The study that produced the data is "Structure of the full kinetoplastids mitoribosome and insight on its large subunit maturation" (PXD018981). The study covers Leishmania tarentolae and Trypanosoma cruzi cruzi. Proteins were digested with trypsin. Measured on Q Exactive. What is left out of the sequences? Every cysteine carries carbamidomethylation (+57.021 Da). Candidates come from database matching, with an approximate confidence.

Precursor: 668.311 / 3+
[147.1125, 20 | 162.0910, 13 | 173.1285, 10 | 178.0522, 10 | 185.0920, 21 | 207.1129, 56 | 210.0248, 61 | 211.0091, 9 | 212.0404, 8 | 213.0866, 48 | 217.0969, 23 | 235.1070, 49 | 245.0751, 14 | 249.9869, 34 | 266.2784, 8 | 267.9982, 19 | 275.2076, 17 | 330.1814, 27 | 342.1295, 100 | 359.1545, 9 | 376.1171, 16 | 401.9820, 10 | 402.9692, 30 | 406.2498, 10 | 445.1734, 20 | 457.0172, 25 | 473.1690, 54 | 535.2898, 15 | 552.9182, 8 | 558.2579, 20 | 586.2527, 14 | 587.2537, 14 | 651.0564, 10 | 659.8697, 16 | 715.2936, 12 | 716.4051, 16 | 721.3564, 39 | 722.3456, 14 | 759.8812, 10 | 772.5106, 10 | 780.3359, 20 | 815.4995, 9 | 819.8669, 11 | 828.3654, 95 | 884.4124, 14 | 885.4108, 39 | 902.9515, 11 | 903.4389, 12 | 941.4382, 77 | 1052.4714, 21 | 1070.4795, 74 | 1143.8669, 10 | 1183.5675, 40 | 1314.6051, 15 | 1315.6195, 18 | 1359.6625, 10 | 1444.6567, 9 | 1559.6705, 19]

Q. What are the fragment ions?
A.
147.1125 → y1 +K
275.2076 → y2 +K
406.2498 → y3 +M
535.2898 → y4 +E
721.3564 → y6 +GE
884.4124 → y7 +Y
941.4382 → y8 +G
1070.4795 → y9 +E
1183.5675 → y10 +L
1314.6051 → y11 +M
828.3654 → y14^2 +PDE
235.1070 → b2 +FS
1052.4714 → y9-H2O
217.0969 → b2-H2O
330.1814 → b3-H2O
207.1129 → a2
185.0920 → int(PD-CO)
213.0866 → int(PD)
245.0751 → int(DE)
342.1295 → int(PDE)
376.1171 → int(DEM)
473.1690 → int(PDEM)
586.2527 → int(PDEML)
715.2936 → int(PDEMLE)
1315.6195 → y11+i

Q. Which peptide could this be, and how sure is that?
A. FSIPDEMLEGYGEEMKK
Posterior probability: 99%

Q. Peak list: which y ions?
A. y1, y2, y3, y4, y6, y7, y8, y9, y10, y11 and y14.

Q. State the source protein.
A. Uncharacterized protein (C3747_87g53, A0A2V2WLL9, Trypanosoma cruzi), residues 171 to 187; number of other genes with the same peptide: 2.

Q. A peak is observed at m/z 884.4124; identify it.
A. m/z 884.4124 is identified as y7, representing the last 7 residues (YGEEMKK), charge 1+.

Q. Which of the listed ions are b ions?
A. b2.